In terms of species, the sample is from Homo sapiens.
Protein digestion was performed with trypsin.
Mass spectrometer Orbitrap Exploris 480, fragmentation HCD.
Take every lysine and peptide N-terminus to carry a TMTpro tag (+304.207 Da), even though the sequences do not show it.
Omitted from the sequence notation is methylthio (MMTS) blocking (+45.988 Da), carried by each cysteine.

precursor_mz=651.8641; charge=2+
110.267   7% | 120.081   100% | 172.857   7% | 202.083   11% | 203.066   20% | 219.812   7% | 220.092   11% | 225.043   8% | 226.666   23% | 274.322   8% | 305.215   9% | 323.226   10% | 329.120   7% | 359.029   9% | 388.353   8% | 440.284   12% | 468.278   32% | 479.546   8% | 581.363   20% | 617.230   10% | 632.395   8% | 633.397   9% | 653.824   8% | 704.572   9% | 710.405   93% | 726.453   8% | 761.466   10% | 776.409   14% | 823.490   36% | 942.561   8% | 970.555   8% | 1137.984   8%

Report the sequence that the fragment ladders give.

The precursor at m/z 651.8641, charge 2+, has a neutral mass of 1301.714 Da.

b series | from N-terminus | start H+ (1.007):
b1 468.278: +467.271 = Y with the terminal +304.21
b2 581.363: +113.085 = L/I
b3 710.405: +129.042 = E
b4 823.490: +113.085 = L/I
b5 970.555: +147.065 = F
Gap between the last b ion and the whole peptide (MH+, less water): 314.16 = a gap consistent with Q + W

Combined: YLELF[314.16 Da]. These steps give only the mass of each gap. Mass does not tell L from I, so L stands for either.

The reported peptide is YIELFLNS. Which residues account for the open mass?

LNS accounts for the 314.16 gap (calc. 314.159).
Peptide mass: 1301.719 Da (calculated).

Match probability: 99%
Labelled peaks: 220.09 -> y2, 468.28 -> b1, 581.36 -> b2, 710.41 -> b3, 823.49 -> b4, 970.56 -> b5, 202.08 -> y2-H2O, 203.07 -> y2-NH3, 440.28 -> a1, 942.56 -> a5, 120.08 -> F immonium, 305.22 -> cleaved tag